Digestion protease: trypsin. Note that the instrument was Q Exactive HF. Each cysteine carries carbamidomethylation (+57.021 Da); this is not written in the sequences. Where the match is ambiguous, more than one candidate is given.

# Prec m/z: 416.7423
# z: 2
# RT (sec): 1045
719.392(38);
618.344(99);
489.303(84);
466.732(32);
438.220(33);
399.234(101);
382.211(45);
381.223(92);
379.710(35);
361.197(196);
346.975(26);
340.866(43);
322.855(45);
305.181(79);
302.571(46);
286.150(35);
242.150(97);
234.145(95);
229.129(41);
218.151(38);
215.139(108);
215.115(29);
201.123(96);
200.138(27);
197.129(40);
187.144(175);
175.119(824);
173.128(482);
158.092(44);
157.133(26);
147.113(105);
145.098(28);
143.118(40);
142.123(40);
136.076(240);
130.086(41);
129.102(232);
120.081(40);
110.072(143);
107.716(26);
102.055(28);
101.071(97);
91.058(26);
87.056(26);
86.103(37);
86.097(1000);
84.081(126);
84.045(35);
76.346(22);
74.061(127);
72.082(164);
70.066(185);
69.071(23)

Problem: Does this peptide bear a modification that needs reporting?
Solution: None.

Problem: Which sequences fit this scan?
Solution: LTEAIASK (98%)

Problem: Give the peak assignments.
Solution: 86.097: imm(L/I), 129.102: y1-H2O, 187.144: a2, 74.061: imm(T), 84.081: imm(K-NH3), 215.139: b2, 147.113: y1, 618.344: y6, 201.123: y4-NH3++, 234.145: y2, 489.303: y5, 305.181: y3, 130.086: y1-NH3, 197.129: b2-H2O, 719.392: y7, 84.045: imm(E-H2O), 102.055: imm(E)